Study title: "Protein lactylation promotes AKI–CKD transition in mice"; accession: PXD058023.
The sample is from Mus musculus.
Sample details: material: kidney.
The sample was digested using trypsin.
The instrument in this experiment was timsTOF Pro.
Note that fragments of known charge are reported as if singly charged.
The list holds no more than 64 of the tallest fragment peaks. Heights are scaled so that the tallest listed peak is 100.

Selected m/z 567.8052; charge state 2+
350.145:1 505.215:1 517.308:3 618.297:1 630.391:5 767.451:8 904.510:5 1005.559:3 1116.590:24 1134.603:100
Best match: ETHHIK(+86.04)QR
Probability: 85%
Close rivals: something unlisted (prob. 15%)
Modified residues: hydroxyisobutyrylation on K6
Calculated monoisotopic mass: 1133.5942 Da
Share of listed intensity explained: 84%
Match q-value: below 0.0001
From protein: Peroxisomal bifunctional enzyme (Ehhadh, Q9DBM2)
Position in protein: 600-607
Neutral mass: 1133.596 Da
Order not fixed by the main ion series: K6-R8
Marked peaks: y3 (517.308); y4 (630.391); y5 (767.451); y6 (904.510); y7 (1005.559); b4 (505.215); b5 (618.297); b3-H2O (350.145); p (1134.603)